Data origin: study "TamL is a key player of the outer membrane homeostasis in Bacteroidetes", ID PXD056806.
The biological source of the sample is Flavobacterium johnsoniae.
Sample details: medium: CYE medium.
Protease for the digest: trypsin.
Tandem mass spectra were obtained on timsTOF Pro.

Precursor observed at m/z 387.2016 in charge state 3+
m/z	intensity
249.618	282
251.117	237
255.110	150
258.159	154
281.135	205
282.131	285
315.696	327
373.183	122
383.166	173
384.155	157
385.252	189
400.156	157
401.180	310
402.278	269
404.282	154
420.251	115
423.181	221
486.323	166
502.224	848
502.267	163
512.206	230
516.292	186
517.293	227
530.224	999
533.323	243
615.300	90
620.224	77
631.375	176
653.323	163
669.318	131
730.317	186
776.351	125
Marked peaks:
255.110 b2-17
315.696 y5^2
373.183 a3
383.166 b3-18
384.155 b3-17
385.252 y3-17
401.180 b3
402.278 y3
512.206 b4-18
516.292 y4-17
530.224 b4
533.323 y4
Sequence: DREEPMKVR
ID confidence: 99%
Not ruled out: n/a
PTMs: none | Elemental formula: C47H82N16O16S | Calculated monoisotopic mass: 1158.5815 Da | Error: +1.2 ppm | Cleavages seen: 4 of 8 | Precursor neutral mass: 1158.583 Da